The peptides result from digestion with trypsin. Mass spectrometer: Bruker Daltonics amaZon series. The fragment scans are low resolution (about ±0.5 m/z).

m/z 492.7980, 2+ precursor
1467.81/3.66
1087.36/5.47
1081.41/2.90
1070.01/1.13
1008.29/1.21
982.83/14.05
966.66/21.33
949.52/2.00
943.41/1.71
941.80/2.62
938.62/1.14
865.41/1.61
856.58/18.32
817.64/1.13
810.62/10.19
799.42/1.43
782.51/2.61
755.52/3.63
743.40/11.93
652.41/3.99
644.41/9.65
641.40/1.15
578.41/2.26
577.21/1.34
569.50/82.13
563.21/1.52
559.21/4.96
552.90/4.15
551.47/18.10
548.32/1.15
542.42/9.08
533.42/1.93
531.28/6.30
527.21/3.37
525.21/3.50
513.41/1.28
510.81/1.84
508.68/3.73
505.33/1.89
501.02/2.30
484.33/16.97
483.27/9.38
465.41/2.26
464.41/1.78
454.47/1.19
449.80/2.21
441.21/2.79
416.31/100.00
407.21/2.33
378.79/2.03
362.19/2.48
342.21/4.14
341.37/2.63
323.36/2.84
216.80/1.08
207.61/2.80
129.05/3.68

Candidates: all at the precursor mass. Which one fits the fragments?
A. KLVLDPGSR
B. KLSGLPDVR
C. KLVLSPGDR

The answer is A.

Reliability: near certain
Ion assignments: b3-H2O 323.36; b3 341.37; y4 416.31; b4 454.47; y5 531.28; b5-H2O 551.47; b5 569.50; y6 644.41; y7 743.40; a8 782.51; b8 810.62; y8 856.58